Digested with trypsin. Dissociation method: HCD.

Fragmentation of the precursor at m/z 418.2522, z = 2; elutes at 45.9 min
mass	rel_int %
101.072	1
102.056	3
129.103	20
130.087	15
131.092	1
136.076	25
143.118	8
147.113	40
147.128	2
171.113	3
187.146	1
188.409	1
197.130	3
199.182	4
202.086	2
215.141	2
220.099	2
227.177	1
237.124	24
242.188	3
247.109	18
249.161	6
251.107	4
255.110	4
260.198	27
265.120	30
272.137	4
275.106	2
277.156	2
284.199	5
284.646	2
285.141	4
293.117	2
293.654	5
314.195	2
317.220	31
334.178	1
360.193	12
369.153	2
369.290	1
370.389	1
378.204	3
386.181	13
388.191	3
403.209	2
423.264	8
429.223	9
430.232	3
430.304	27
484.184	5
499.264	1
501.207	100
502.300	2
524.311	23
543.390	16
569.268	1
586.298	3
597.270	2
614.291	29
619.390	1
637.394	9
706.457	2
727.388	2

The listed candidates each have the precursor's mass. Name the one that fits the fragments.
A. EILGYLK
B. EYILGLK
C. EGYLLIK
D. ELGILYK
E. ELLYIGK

B.

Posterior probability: 99%
Explained peaks: 147.11 y1; 260.20 y2; 317.22 y3; 430.30 y4; 543.39 y5; 706.46 y6; 293.12 b2; 129.10 y1-H2O; 130.09 y1-NH3; 242.19 y2-H2O; 275.11 b2-H2O; 388.19 b3-H2O; 102.06 a1; 265.12 a2; 378.20 a3; 284.20 internal ILG; 136.08 Y immonium; 131.09 y1-NH3 iso1